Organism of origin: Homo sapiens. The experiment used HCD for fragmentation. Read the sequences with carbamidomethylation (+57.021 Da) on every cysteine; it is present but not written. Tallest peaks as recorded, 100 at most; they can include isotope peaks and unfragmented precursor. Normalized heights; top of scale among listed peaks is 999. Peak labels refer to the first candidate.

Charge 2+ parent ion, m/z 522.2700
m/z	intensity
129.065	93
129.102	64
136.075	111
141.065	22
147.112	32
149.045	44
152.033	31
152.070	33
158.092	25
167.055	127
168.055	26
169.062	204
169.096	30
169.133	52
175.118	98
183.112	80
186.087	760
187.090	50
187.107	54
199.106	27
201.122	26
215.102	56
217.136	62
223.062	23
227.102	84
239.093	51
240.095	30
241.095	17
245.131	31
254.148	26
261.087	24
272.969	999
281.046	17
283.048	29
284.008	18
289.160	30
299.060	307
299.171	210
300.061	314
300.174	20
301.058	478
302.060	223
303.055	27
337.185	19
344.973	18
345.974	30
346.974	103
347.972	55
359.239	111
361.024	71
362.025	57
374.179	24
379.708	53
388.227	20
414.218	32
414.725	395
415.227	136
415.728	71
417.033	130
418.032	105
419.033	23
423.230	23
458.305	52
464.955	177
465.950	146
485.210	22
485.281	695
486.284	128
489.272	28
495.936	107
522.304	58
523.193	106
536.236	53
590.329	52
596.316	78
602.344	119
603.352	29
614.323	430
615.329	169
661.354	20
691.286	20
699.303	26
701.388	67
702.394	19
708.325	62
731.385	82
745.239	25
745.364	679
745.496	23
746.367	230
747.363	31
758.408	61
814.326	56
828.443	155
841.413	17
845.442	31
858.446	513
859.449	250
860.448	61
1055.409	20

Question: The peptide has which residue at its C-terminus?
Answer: The residue is arginine (R).

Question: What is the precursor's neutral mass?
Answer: From (m/z − 1.00728) × 2 we get 1042.525 Da.

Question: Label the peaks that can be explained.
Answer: 175.118 y1 +R, 289.160 y2 +N, 388.227 y3 +V, 485.281 y4 +P, 614.323 y5 +E, 745.364 y6 +M, 858.446 y7 +L, 186.087 b2 +GQ, 299.171 b3 +L, 596.316 y5-H2O, 841.413 y7-NH3, 169.062 b2-NH3, 158.092 a2, 187.090 b2 isotope, 300.174 b3 isotope, 486.284 y4 isotope, 615.329 y5 isotope, 746.367 y6 isotope, 747.363 y6 2nd isotope, 859.449 y7 isotope, 860.448 y7 2nd isotope

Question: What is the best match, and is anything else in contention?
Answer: GQLMEPVNR
Match confidence: 99%
Alternatives: nothing close

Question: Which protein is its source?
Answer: Protein FAM171B (FAM171B, Q6P995), residues 571 to 579.